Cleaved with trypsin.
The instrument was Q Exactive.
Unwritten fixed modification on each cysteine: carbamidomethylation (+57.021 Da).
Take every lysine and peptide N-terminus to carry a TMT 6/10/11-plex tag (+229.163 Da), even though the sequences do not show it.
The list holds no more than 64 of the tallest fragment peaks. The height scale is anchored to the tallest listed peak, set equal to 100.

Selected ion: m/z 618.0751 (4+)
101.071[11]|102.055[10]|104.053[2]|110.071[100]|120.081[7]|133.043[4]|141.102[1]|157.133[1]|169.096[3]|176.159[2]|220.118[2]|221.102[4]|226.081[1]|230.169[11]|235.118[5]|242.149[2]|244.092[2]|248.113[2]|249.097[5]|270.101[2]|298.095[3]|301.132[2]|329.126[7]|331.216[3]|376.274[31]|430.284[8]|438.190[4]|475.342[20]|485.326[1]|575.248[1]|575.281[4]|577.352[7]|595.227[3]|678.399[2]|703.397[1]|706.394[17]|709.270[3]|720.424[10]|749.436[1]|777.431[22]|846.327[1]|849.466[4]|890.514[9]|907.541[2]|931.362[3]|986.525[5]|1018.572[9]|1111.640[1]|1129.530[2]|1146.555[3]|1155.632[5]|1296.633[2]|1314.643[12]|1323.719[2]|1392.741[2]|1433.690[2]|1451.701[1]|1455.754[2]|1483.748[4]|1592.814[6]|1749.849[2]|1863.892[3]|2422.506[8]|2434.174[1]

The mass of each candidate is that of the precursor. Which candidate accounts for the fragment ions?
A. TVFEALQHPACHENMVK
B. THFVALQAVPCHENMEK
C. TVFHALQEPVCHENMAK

Choose A, TVFEALQHPACHENMVK.

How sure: 99%
Ion assignments: 101.07 [Imm-Q] | 102.06 [Imm-E] | 104.05 [Imm-M] | 110.07 [Imm-H] | 120.08 [Imm-F] | 133.04 [Imm-C(cam)] | 141.10 [internal PA-CO] | 169.10 [internal PA] | 226.08 [internal EN-H2O] | 230.17 [whole tag] | 235.12 [internal HP] | 242.15 [internal LQ] | 244.09 [internal EN] | 270.10 [internal CH-CO] | 298.10 [internal CH] | 329.13 [internal PAC] | 331.22 [b1] | 376.27 [y1] | 430.28 [b2] | 475.34 [y2] | 577.35 [b3] | 595.23 [internal PACHE] | 678.40 [a4] | 703.40 [y4-NH3] | 706.39 [b4] | 709.27 [internal PACHEN] | 720.42 [y4] | 749.44 [a5] | 777.43 [b5] | 849.47 [y5] | 890.51 [b6] | 986.53 [y6] | 1018.57 [b7] | 1129.53 [y7-NH3] | 1146.56 [y7] | 1155.63 [b8] | 1296.63 [y9-H2O] | 1314.64 [y9] | 1323.72 [b10] | 1433.69 [y10-H2O] | 1451.70 [y10] | 1455.75 [a11] | 1483.75 [b11] | 1749.85 [b13] | 1863.89 [b14]